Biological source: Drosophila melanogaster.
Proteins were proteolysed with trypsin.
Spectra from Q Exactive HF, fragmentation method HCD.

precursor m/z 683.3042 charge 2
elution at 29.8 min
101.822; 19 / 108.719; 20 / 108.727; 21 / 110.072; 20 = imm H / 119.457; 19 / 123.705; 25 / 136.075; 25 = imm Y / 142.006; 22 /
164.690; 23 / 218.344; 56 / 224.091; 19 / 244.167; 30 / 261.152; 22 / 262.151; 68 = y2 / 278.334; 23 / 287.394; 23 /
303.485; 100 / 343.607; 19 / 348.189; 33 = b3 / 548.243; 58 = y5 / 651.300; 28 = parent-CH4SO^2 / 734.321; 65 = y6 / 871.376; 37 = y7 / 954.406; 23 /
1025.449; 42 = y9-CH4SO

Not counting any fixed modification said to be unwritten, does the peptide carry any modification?
Yes, specifically oxidation on M4.

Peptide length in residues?
Number of residues: 11.

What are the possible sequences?
IYAM[+15.9949]HWGNDSR, probability 0.99

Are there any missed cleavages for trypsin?
No missed cleavages.